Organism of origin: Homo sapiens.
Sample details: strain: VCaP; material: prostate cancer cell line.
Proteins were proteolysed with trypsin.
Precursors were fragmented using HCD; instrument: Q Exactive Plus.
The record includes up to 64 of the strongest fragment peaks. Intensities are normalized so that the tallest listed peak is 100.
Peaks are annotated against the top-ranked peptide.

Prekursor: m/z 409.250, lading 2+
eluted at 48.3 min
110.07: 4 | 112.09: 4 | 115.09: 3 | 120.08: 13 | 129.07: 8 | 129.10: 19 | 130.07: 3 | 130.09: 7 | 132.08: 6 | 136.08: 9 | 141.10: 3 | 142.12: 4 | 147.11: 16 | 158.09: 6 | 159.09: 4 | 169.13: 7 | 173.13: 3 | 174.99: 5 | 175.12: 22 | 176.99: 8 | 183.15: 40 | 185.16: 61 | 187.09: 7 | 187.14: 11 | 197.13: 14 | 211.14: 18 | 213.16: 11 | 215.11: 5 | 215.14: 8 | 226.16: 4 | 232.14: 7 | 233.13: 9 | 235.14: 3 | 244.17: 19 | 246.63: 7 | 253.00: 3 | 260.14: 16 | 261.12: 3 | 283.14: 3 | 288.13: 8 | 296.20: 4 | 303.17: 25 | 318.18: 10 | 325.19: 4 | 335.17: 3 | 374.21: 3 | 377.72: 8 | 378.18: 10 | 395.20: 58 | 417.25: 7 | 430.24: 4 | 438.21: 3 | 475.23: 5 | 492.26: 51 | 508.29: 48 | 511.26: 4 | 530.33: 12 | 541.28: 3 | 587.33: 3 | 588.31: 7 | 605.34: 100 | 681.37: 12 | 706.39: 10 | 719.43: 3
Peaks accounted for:
| m/z | ion |
|---|---|
| 175.12 | y1+ |
| 232.14 | y2+ |
| 395.20 | y3+ |
| 508.29 | y4+ |
| 605.34 | y5+ |
| 303.17 | y5++ |
| 213.16 | b2+ |
| 158.09 | y1-NH3+ |
| 215.11 | y2-NH3+ |
| 378.18 | y3-NH3+ |
| 588.31 | y5-NH3+ |
| 185.16 | a2+ |
| 183.15 | internal IP-CO |
| 211.14 | internal IP |
| 374.21 | internal PLY |
| 112.09 | Imm-R-NH3 |
| 136.08 | Imm-Y |
Proposed peptide: VIPLYGR
Certainty: 0.99
Modifications: none
Elemental formula: C39H64N10O9
Calculated monoisotopic mass: 816.4858 Da
Bond coverage: 5 of 6
Protein match: E3 ubiquitin-protein ligase RNF185 (RNF185, Q96GF1)
Taxon: Homo sapiens
Observed mass: 816.485 Da
Residues whose order the peaks leave open: V1-I2